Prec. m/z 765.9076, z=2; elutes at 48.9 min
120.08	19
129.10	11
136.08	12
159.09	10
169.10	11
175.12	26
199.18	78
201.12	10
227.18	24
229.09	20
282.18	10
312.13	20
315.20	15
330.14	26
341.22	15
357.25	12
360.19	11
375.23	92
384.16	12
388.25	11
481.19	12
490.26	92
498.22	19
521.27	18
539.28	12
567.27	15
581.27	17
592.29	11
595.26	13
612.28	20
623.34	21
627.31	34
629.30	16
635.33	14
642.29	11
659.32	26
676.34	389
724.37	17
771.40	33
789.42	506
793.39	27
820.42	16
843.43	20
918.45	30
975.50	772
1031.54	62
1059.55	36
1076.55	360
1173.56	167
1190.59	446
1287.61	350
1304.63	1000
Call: LINNTWLWDTVR
Conf.: near certain, 99%
Not ruled out: n/a
Chemical formula: C71H107N19O19
Precursor mass error: +1.0 ppm
Share of listed intensity explained: 88%
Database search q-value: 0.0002
Protein: Presequence protease mitochondrial-type C-terminal domain-containing protein (PPAR00522_LOCUS9113, A0A7S0UYD4)
Residues: 165-176
Order not shown by the fragments: T10-V11
Matched peaks: y10+ = 1304.63, y7+ = 975.50, y6+ = 789.42, y9+ = 1190.59, y5+ = 676.34, y8+ = 1076.55, y10-NH3+ = 1287.61, y9-NH3+ = 1173.56, y4+ = 490.26, y3+ = 375.23, a2+ = 199.18, y1+ = 175.12, int. NNT = 330.14, y5-NH3+ = 659.32, b2+ = 227.18, int. NN = 229.09, int. NNT-H2O = 312.13, b3+ = 341.22, b5-NH3+ = 539.28, int. TV = 201.12, imm W = 159.09

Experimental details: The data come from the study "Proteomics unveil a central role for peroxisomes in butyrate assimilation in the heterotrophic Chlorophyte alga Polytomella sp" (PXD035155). Species of origin: Polytomella sp. SAG 198.80. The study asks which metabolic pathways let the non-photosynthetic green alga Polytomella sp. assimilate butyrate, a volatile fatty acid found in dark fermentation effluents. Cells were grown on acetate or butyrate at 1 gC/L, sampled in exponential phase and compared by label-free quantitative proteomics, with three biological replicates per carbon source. Recorded for this sample: strain: SAG 198.80; material: cells; medium: HBP medium with butyrate (1 gC/L); time: exponential growth phase. For digestion, trypsin was used. The measurements were made on Q Exactive HF.